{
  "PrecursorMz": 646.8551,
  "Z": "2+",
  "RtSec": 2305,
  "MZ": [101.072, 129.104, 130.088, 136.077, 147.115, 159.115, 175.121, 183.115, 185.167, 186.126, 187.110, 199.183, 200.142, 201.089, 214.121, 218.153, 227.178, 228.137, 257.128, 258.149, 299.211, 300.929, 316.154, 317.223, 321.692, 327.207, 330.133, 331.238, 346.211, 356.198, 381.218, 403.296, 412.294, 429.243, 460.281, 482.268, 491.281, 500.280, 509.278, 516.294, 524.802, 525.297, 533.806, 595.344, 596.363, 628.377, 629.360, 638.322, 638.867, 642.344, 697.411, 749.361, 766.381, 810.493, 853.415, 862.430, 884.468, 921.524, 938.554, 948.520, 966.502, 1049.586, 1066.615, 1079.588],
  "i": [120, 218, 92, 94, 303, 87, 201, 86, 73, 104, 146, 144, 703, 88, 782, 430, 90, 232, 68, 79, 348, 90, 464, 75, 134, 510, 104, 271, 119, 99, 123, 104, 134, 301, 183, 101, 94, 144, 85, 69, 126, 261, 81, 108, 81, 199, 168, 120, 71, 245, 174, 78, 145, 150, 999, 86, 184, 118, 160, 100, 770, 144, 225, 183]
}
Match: GGVILSQEQYAK, 99%
Modified residues: none
Chemical formula: C57H93N15O19
Calculated mass: 1291.6772 Da
Mass error: +14.2 ppm
Bond coverage: 9 of 11
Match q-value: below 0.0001
Fragment assignments:
| m/z | ion |
|---|---|
| 101.072 | immonium Q |
| 129.104 | y1-H2O |
| 130.088 | y1-NH3 |
| 136.077 | immonium Y |
| 147.115 | y1 |
| 186.126 | a3 |
| 200.142 | y2-H2O |
| 214.121 | b3 |
| 218.153 | y2 |
| 299.211 | a4 |
| 327.207 | b4 |
| 381.218 | y3 |
| 509.278 | y4 |
| 638.322 | y5 |
| 749.361 | y6-NH3 |
| 766.381 | y6 |
| 853.415 | y7 |
| 966.502 | y8 |
| 1079.588 | y9 |

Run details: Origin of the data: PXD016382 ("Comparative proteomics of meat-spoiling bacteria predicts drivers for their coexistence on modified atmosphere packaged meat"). Sample details: material: bacterial cells; medium: meat simulation medium; time: exponential growth phase. Proteolysis: trypsin. MS instrument: Q Exactive HF-X | fragmentation: HCD.